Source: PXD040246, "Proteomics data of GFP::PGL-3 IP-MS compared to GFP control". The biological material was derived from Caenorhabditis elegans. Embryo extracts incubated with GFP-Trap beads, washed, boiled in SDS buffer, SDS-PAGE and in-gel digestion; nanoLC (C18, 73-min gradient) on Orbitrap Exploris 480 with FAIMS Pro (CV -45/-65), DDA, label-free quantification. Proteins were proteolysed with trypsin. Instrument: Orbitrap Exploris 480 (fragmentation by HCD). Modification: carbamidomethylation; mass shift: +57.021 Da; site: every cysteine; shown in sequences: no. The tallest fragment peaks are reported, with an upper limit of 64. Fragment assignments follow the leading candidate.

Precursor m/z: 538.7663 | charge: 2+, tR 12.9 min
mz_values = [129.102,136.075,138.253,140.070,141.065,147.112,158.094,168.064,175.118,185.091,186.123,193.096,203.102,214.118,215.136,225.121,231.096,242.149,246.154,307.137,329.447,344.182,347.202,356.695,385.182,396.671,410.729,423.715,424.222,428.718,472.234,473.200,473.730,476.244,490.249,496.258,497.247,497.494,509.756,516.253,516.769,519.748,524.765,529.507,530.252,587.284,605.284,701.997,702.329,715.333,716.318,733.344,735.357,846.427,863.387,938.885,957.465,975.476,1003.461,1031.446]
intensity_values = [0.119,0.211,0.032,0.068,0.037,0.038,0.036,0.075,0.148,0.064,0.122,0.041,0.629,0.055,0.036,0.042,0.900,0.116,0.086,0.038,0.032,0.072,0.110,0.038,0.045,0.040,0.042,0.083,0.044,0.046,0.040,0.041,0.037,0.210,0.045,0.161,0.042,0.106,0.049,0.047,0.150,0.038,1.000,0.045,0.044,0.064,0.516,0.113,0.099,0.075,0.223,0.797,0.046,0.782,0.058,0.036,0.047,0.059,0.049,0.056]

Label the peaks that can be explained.
y1	175.12
y2	246.15
y3	347.20
y4	476.24
y5	605.28
y6	733.34
y7	846.43
y7²⁺	423.72
y8	975.48
b2	231.10
b3	344.18
b4	472.23
y1-NH3	158.09
y6-H2O	715.33
y6-NH3	716.32
y8-H2O	957.47
a2	203.10
prec-NH3²⁺	530.25
internal-IQ	242.15

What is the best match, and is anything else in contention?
{"TEIQEETAR": "very strong, 99%"}

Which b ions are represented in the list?
b2, b3 and b4.